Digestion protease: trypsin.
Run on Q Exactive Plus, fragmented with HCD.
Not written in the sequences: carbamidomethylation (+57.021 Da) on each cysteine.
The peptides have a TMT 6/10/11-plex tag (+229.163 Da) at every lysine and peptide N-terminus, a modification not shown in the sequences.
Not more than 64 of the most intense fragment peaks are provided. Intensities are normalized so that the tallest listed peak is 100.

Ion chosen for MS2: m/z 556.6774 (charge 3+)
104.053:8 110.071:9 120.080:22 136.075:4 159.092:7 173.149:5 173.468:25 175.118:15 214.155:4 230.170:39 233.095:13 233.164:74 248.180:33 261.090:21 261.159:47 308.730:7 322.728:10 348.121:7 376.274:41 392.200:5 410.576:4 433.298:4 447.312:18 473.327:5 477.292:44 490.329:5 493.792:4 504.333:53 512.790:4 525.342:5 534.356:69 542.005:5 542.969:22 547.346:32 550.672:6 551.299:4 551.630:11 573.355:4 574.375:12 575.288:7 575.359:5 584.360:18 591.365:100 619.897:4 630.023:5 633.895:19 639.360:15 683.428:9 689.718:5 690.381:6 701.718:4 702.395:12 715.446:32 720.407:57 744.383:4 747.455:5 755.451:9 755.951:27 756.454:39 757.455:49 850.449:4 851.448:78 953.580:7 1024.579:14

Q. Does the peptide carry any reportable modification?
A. No modifications to list.

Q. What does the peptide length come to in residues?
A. 11 residues long.

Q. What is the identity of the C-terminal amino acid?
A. Arginine, symbol R.

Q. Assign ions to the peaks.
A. y_1 +R = 175.12, y_6 = 715.45, y_9 +PPD = 1024.58, y_9++ = 512.79, b_2++ +GK = 322.73, b_5 +PPD = 953.58, b_5++ = 477.29, b_7++ +LT = 584.36, b_8++ +V = 633.90, b_9++ +V = 683.43, b_10++ +Q = 747.46, b_7-H2O++ = 575.36, precursor-H2O+++ = 550.67, tag ion = 230.17

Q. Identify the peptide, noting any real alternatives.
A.
1. GKPPDLTVVQR, 98%

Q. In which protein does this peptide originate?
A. DUF1917-domain-containing protein (CTHT_0048390, G0SB00, Chaetomium thermophilum), residues 171 to 181.

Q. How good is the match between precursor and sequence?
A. Against the calculated m/z of 556.6785, the error is -1.9 ppm.

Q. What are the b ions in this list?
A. b2, b5, b7, b8, b9 and b10.